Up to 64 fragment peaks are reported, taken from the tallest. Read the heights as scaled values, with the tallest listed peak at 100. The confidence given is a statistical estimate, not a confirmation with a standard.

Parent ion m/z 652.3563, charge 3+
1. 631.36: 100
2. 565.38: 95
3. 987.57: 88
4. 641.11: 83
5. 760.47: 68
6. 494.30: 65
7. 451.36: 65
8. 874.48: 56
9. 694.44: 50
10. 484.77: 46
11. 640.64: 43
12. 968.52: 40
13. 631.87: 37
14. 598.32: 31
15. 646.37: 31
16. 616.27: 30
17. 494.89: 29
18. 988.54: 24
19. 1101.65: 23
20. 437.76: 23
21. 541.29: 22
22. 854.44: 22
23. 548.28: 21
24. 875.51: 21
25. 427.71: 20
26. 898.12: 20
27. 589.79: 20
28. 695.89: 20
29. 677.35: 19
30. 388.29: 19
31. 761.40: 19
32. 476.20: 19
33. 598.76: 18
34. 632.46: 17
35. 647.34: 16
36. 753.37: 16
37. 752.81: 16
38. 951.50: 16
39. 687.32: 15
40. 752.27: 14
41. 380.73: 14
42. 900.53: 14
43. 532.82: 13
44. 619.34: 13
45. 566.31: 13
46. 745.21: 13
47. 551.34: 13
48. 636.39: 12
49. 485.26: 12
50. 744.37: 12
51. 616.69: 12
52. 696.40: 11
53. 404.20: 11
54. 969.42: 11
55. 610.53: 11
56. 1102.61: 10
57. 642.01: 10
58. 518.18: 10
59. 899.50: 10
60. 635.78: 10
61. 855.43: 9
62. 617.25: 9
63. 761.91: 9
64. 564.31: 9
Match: [+304.2071]-ENVLNINC[+57.0215]ENK[+304.2071] (prob. 0.99)
Calculated mass: 1954.0439 Da
Backbone bonds with an ion: 8 of 10
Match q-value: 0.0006
Taxon: Macaca mulatta
Measured neutral mass: 1954.047 Da
Order taken from the database: E1-N2, V3-L4
Ions assigned:
631.36,b8^2+
565.38,y2
987.57,b6
760.47,b4
494.30,b6^2+
451.36,y1
874.48,b5
694.44,y3
484.77,y5^2+
968.52,y5
598.32,y7^2+
646.37,precursor-18^3+
988.54,b6 iso1
1101.65,b7
437.76,b5^2+
541.29,y6^2+
854.44,y4
548.28,b2
875.51,b5 iso1
427.71,y4^2+
677.35,y3-17
951.50,y5-17
566.31,y2 iso1
551.34,b7^2+
969.42,y5 iso1
1102.61,b7 iso1
855.43,y4 iso1

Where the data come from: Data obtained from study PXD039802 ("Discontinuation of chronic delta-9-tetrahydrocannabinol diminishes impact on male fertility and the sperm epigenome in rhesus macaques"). Origin (species): Macaca mulatta. Sample details: run type: fraction series; material: seminal fluid; mixed conditions: pre-THC, moderate THC, heavy THC and post-discontinuation samples plus pooled reference. Digestion enzyme: trypsin. The experiment used Orbitrap Fusion as its mass spectrometer. Fragment masses are of low resolution, good to about 0.5 m/z.